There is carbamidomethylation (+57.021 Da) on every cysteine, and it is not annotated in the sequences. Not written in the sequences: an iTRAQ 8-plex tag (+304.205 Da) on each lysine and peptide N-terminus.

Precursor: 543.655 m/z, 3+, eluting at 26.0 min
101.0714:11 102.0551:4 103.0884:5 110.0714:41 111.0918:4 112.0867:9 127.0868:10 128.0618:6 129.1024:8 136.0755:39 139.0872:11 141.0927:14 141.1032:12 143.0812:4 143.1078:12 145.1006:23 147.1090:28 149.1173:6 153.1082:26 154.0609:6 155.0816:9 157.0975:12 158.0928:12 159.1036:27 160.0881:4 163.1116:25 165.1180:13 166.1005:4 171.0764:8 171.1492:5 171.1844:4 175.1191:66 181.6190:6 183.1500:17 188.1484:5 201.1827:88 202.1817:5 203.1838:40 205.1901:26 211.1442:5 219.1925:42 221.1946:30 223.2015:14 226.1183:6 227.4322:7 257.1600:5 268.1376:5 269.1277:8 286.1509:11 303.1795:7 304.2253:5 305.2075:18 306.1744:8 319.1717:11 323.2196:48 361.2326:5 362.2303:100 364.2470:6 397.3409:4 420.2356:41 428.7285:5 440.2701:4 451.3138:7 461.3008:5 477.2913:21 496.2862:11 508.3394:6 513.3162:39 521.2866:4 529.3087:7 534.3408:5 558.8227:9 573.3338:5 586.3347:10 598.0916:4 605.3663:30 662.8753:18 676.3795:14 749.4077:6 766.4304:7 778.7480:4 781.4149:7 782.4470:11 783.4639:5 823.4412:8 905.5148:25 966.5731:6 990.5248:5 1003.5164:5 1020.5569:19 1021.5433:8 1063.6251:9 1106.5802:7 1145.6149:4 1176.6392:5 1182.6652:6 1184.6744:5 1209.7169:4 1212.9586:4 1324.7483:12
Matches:
- N[Deamidated]TKYPIQR | 0.99
Modified residues: deamidation on N1 | Theoretical neutral mass: 1627.9507 Da | Backbone bonds with an ion: 6 of 7 | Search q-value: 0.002 | Measured neutral mass: 1627.943 Da | Stretches of unproven order: P5-I6
Assigned peaks: 175.1191 is y(1), 303.1795 is y(2), 513.3162 is y(4), 257.1600 is y(4)(2+), 676.3795 is y(5), 1209.7169 is y(7), 605.3663 is y(7)(2+), 420.2356 is b(1), 521.2866 is b(2), 477.2913 is b(3)(2+), 558.8227 is b(4)(2+), 158.0928 is y(1)-NH3, 286.1509 is y(2)-NH3, 496.2862 is y(4)-NH3, 101.0714 is Imm-Q, 112.0867 is Imm-R-NH3, 136.0755 is Imm-Y

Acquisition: The sample was obtained from Capra hircus. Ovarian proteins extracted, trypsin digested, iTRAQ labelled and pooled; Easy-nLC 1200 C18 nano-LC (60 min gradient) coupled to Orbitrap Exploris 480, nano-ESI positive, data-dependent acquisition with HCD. Experimental condition: strain: Anhui white goat; material: ovary; itraq mix: prepubertal and pubertal ovaries. The proteins underwent trypsin digestion.